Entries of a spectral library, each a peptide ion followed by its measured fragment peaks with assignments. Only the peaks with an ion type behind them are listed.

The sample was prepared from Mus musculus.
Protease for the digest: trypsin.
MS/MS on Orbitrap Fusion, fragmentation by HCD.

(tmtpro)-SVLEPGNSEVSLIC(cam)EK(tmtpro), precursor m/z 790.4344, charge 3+
269.125 | 14 <int(PGN)>;
305.216 | 6 <whole tag>;
356.158 | 9 <int(PGNS)>;
370.701 | 4 <y3 2+>;
392.248 | 7 <b1>;
451.322 | 34 <y1>;
485.200 | 10 <int(PGNSE)>;
491.316 | 13 <b2>;
580.365 | 11 <y2>;
604.401 | 24 <b3>;
705.447 | 6 <a4>;
733.444 | 100 <b4>;
740.396 | 45 <y3>;
853.478 | 18 <y4>;
887.522 | 4 <b6>;
966.569 | 7 <y5>;
1001.560 | 7 <b7>;
1053.595 | 12 <y6>;
1217.629 | 7 <b9>
Estimated probability: 0.99

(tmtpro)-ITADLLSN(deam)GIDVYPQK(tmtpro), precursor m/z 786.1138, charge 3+
136.076 | 13 <imm. Y>;
226.119 | 5 <int(PQ)>;
286.140 | 6 <int(N(deam)GI)>;
305.215 | 11 <whole tag>;
330.207 | 6 <y3-NH3 2+>;
338.720 | 33 <y3 2+>;
373.171 | 4 <int(LSN(deam)G)>;
390.305 | 5 <a1>;
401.167 | 10 <int(N(deam)GID)>;
418.300 | 21 <b1>;
451.321 | 45 <y1>;
519.348 | 7 <b2>;
562.353 | 7 <y2-NH3>;
579.381 | 20 <y2>;
590.385 | 8 <b3>;
676.433 | 100 <y3>;
705.412 | 71 <b4>;
818.496 | 80 <b5>;
839.496 | 26 <y4>;
903.588 | 4 <a6>;
931.580 | 49 <b6>;
1000.601 | 11 <b7-H2O>;
1018.612 | 13 <b7>;
1053.591 | 4 <y6>;
1133.635 | 4 <b8>;
1190.659 | 5 <b9>
Estimated probability: 0.98

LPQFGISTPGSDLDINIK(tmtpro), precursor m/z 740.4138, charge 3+
120.081 | 11 <imm. F>;
201.124 | 13 <int(IS)>;
226.120 | 12 <int(PQ)>;
229.120 | 10 <int(DL)>;
357.143 | 14 <int(PGSD)>;
373.189 | 6 <int(PQF)>;
430.212 | 9 <int(PQFG)>;
451.324 | 100 <y1>;
515.301 | 6 <a5>;
543.296 | 10 <b5>;
564.408 | 36 <y2>;
585.255 | 30 <int(PGSDLD)>;
628.386 | 11 <a6>;
656.382 | 9 <b6>;
661.424 | 7 <y3-NH3>;
678.451 | 29 <y3>;
791.535 | 7 <y4>;
826.448 | 7 <b8-H2O>;
844.459 | 8 <b8>;
906.567 | 6 <y5>;
1200.586 | 11 <b12>;
1428.705 | 10 <b14>
Estimated probability: 0.99

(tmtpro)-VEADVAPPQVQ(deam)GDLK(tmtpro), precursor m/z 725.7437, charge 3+
226.119 | 19 <int(PQ)>;
305.216 | 12 <whole tag>;
323.172 | 26 <int(PPQ)>;
325.188 | 7 <int(PQV)>;
376.289 | 6 <a1>;
404.284 | 16 <b1>;
422.241 | 15 <int(PPQV)>;
451.322 | 46 <y1>;
533.327 | 14 <b2>;
551.284 | 9 <int(PPQVQ(deam))>;
564.406 | 21 <y2>;
595.343 | 9 <y8 2+>;
604.365 | 9 <b3>;
643.870 | 57 <y9 2+>;
679.434 | 7 <y3>;
719.392 | 85 <b4>;
736.455 | 29 <y4>;
790.468 | 7 <a5>;
818.461 | 56 <b5>;
865.500 | 26 <y5>;
889.498 | 100 <b6>;
964.569 | 16 <y6>;
1189.676 | 10 <y8>
Estimated probability: 0.99

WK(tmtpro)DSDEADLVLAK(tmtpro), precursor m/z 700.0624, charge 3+
159.092 | 54 <imm. W>;
305.215 | 32 <whole tag>;
451.322 | 100 <y1>;
522.359 | 95 <y2>;
619.390 | 14 <b2>;
626.296 | 18 <b8 2+>;
626.798 | 21 <b8 2+ isotope>;
635.443 | 83 <y3>;
734.419 | 22 <b3>;
734.511 | 26 <y4>;
750.400 | 13 <int(K(tmtpro)DSD)>;
936.477 | 15 <b5>
Estimated probability: 0.99

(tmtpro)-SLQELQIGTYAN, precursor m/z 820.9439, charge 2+
101.071 | 8 <imm. Q>;
136.076 | 39 <imm. Y>;
237.124 | 9 <int(TY-CO)>;
242.150 | 14 <int(LQ)>;
265.119 | 10 <int(TY)>;
304.130 | 10 <int(GTY-H2O)>;
305.216 | 11 <whole tag>;
322.141 | 18 <int(GTY)>;
392.248 | 16 <b1>;
505.333 | 16 <b2>;
633.391 | 38 <b3>;
734.440 | 10 <a4>;
762.434 | 100 <b4>;
847.517 | 13 <a5>;
875.518 | 53 <b5>;
975.584 | 8 <a6>;
1003.578 | 66 <b6>;
1116.657 | 11 <b7>;
1173.673 | 7 <b8>
Estimated probability: 0.99